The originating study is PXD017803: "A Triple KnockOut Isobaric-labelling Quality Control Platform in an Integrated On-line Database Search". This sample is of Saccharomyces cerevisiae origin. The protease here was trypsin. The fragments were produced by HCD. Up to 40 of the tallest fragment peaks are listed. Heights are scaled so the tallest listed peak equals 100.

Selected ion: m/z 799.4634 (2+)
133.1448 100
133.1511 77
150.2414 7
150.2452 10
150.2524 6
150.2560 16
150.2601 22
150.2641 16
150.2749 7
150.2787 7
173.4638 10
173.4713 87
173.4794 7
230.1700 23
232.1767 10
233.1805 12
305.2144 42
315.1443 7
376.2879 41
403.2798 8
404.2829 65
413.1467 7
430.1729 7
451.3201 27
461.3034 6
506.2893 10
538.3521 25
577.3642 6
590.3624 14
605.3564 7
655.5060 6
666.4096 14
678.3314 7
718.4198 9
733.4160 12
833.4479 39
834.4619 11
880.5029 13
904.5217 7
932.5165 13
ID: [+304.2054]-VWQDVQSK[+304.2054]
ID confidence: very strong
Alternative assignments: none close
Modifications: an iTRAQ 8-plex tag on the N-terminus and an iTRAQ 8-plex tag on K8
Formula: C58[13C]14H116N18[15N]2O20
Matched intensity: 40%
Bonds covered: 7 of 7
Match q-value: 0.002
Taxon: Saccharomyces cerevisiae
Measured neutral mass: 1596.912 Da
Order not shown by the fragments: none
What each peak is:
b1: 404.2829
cleaved tag: 305.2144
a1: 376.2879
b4: 833.4479
y1: 451.3201
y2: 538.3521
b2: 590.3624
y3: 666.4096
y5: 880.5029
b5: 932.5165
b4 isotope: 834.4619
b3: 718.4198
a5: 904.5217
int. WQD: 430.1729